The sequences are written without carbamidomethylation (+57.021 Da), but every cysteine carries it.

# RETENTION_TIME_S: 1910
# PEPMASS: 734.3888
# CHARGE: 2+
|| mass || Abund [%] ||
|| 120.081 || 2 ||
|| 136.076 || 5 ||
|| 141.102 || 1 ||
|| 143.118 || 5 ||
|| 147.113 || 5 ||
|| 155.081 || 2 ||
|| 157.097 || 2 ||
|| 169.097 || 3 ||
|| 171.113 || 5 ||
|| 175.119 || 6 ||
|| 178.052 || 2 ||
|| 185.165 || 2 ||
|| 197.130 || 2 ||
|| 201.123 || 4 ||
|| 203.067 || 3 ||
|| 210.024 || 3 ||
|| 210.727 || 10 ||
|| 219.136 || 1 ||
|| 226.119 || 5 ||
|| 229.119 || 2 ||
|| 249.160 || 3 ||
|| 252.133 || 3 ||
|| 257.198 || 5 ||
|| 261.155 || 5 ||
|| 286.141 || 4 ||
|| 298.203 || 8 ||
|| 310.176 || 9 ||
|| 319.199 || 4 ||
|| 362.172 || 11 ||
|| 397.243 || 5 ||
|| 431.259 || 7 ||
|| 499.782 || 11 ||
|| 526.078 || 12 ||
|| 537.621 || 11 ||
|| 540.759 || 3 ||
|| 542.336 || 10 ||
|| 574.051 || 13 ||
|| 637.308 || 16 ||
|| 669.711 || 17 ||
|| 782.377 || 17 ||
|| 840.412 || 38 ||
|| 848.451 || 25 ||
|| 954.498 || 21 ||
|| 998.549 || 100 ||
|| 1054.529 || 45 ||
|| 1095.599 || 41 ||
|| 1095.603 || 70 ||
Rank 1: AVDSPPGPLDSIATK (good)
Modifications: none; Calculated mass: 1466.7617 Da; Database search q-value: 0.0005; From protein: Uncharacterized protein (CHLRE_12g536800v5, A8IVH2); Location: 42-56; Taxon: Chlamydomonas reinhardtii; Measured neutral mass: 1466.763 Da; Residues whose order the peaks leave open: A1-V2, P6-I12, A13-T14
Annotation: 143.12 (a2), 147.11 (y1), 171.11 (b2), 252.13 (internal-PPG), 286.14 (b3), 319.20 (y3), 499.78 (y10²⁺), 998.55 (y10), 1095.60 (y11)

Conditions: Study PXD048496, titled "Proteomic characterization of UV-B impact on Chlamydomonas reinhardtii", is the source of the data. The sample is from Chlamydomonas reinhardtii. Sample details: material: cells, membrane-enriched pellet; treatment: UV-B; time: 16 h; medium: High Salt Medium. Digest: trypsin. The mass spectrometer used for acquisition was Q Exactive HF.